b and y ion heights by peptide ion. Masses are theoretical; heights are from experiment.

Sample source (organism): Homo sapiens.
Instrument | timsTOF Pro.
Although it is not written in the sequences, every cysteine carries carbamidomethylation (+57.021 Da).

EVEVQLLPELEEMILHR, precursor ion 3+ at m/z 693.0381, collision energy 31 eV
pic 229.118 / 1000 "b_2+"
pic 358.161 / 936 "b_3+"
pic 538.346 / 785 "y_4+"
pic 633.829 / 914 "y_10++"
pic 690.371 / 839 "y_11++"
pic 746.913 / 753 "y_12++"
pic 1266.651 / 398 "y_10+"

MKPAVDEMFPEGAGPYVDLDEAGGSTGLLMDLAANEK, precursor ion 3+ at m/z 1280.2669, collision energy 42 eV
pic 461.235 / 355 "y_4+"
pic 642.328 / 374 "b_6+"
pic 710.361 / 400 "y_14++"
pic 760.384 / 581 "y_7+"
pic 891.424 / 348 "y_8+"
pic 1004.508 / 161 "y_9+"
pic 1049.479 / 374 "b_9+"
pic 1081.992 / 387 "b_20++"
pic 1282.570 / 1000 "b_25++"
pic 1282.613 / 65 "y_26++"

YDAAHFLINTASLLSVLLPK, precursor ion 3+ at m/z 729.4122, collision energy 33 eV
pic 244.166 / 527 "y_2+"
pic 357.250 / 444 "y_3+"
pic 385.263 / 483 "y_7++"
pic 409.695 / 546 "b_7++"
pic 421.172 / 473 "b_4+"
pic 441.805 / 283 "y_8++"
pic 470.334 / 342 "y_4+"
pic 523.259 / 517 "b_9++"
pic 558.231 / 585 "b_5+"
pic 569.402 / 283 "y_5+"
pic 573.783 / 488 "b_10++"
pic 609.301 / 693 "b_11++"
pic 652.817 / 732 "b_12++"
pic 656.434 / 537 "y_6+"
pic 705.299 / 1000 "b_6+"
pic 769.518 / 600 "y_7+"
pic 818.383 / 288 "b_7+"
pic 882.602 / 380 "y_8+"
pic 931.467 / 273 "b_8+"
pic 969.634 / 332 "y_9+"
pic 1040.671 / 590 "y_10+"
pic 1045.510 / 254 "b_9+"
pic 1217.595 / 176 "b_11+"

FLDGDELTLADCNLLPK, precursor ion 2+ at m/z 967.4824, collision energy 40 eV
pic 244.166 / 712 "y_2+"
pic 357.250 / 621 "y_3+"
pic 433.208 / 545 "b_4+"
pic 548.235 / 856 "b_5+"
pic 584.377 / 477 "y_5+"
pic 790.362 / 1000 "b_7+"
pic 891.409 / 561 "b_8+"
pic 1004.494 / 182 "b_9+"
pic 1043.555 / 402 "y_9+"
pic 1144.603 / 432 "y_10+"
pic 1257.687 / 197 "y_11+"

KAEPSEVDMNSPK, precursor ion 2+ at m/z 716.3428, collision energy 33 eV
pic 244.166 / 917 "y_2+"
pic 329.182 / 1000 "b_3+"
pic 331.198 / 595 "y_3+"
pic 445.241 / 468 "y_4+"
pic 576.281 / 791 "y_5+"
pic 642.309 / 563 "b_6+"
pic 691.308 / 570 "y_6+"
pic 741.378 / 519 "b_7+"
pic 790.376 / 184 "y_7+"
pic 856.405 / 316 "b_8+"
pic 919.419 / 943 "y_8+"
pic 987.445 / 361 "b_9+"
pic 1006.451 / 481 "y_9+"
pic 1101.488 / 519 "b_10+"
pic 1103.504 / 671 "y_10+"
pic 1188.520 / 557 "b_11+"
pic 1232.546 / 165 "y_11+"
pic 1303.583 / 449 "y_12+"

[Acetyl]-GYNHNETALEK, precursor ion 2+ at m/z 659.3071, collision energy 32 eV
pic 276.155 / 1000 "y_2+"
pic 377.146 / 597 "b_3+"
pic 389.239 / 299 "y_3+"
pic 460.277 / 828 "y_4+"
pic 514.204 / 731 "b_4+"
pic 858.338 / 664 "b_7+"
pic 929.375 / 940 "b_8+"
pic 1042.459 / 291 "b_9+"
pic 1171.501 / 410 "b_10+"

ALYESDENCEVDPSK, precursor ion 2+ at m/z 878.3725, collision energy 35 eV
pic 331.198 / 824 "y_3+"
pic 446.225 / 824 "y_4+"
pic 477.234 / 1000 "b_4+"
pic 545.293 / 538 "y_5+"
pic 564.266 / 655 "b_5+"
pic 674.336 / 924 "y_6+"
pic 834.366 / 84 "y_7+"
pic 922.379 / 697 "b_8+"
pic 1077.452 / 286 "y_9+"
pic 1082.410 / 622 "b_9+"
pic 1279.511 / 420 "y_11+"
pic 1310.521 / 681 "b_11+"

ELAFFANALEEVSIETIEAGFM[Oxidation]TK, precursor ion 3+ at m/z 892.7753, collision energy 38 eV
pic 243.134 / 1000 "b_2+"
pic 248.160 / 512 "y_2+"
pic 314.171 / 756 "b_3+"
pic 395.196 / 396 "y_3+"
pic 461.239 / 542 "b_4+"
pic 542.264 / 152 "y_4+"
pic 599.286 / 494 "y_5+"
pic 608.308 / 152 "b_5+"
pic 628.316 / 335 "y_11++"
pic 670.323 / 823 "y_6+"
pic 671.832 / 378 "y_12++"
pic 679.345 / 305 "b_6+"
pic 799.365 / 829 "y_7+"
pic 864.425 / 671 "b_8+"
pic 912.450 / 250 "y_8+"
pic 977.509 / 579 "b_9+"
pic 1013.497 / 542 "y_9+"
pic 1108.543 / 512 "y_20++"
pic 1142.540 / 372 "y_10+"
pic 1217.596 / 402 "y_22++"

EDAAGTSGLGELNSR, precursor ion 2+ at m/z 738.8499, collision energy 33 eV
pic 245.077 / 375 "b_2+"
pic 316.114 / 476 "b_3+"
pic 376.194 / 356 "y_3+"
pic 387.151 / 534 "b_4+"
pic 444.173 / 365 "b_5+"
pic 489.278 / 428 "y_4+"
pic 545.220 / 125 "b_6+"
pic 618.321 / 168 "y_5+"
pic 632.252 / 327 "b_7+"
pic 675.342 / 1000 "y_6+"
pic 689.274 / 260 "b_8+"
pic 788.426 / 216 "y_7+"
pic 845.448 / 495 "y_8+"
pic 932.480 / 115 "y_9+"
pic 1033.527 / 423 "y_10+"
pic 1090.549 / 336 "y_11+"
pic 1161.586 / 269 "y_12+"

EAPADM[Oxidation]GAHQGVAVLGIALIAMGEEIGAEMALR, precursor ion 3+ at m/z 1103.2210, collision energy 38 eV
pic 288.203 / 700 "y_2+"
pic 359.240 / 300 "y_3+"
pic 484.204 / 357 "b_5+"
pic 490.281 / 486 "y_4+"
pic 495.258 / 136 "y_9++"
pic 619.323 / 350 "y_5+"
pic 690.360 / 471 "y_6+"
pic 747.382 / 543 "y_7+"
pic 817.404 / 1000 "b_17++"
pic 852.922 / 750 "b_18++"
pic 860.466 / 543 "y_8+"
pic 894.473 / 721 "y_17++"
pic 909.464 / 564 "b_19++"
pic 966.006 / 71 "b_20++"
pic 989.508 / 614 "y_9+"
pic 1001.525 / 679 "b_21++"
pic 1024.415 / 186 "b_10+"
pic 1067.045 / 872 "b_22++"
pic 1095.556 / 707 "b_23++"
pic 1118.551 / 800 "y_10+"
pic 1160.077 / 371 "b_24++"
pic 1175.573 / 271 "y_11+"
pic 1224.599 / 436 "b_25++"
pic 1306.613 / 393 "y_12+"
pic 1309.651 / 329 "b_27++"
pic 1345.170 / 414 "b_28++"

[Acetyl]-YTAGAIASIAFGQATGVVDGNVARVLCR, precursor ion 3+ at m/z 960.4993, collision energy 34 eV
pic 580.304 / 920 "y_10++"
pic 690.346 / 701 "b_7+"
pic 793.925 / 615 "y_15++"
pic 857.954 / 422 "y_16++"
pic 961.499 / 471 "b_10+"
pic 995.518 / 1000 "y_19++"
pic 1159.600 / 540 "y_10+"
pic 1353.189 / 267 "b_27++"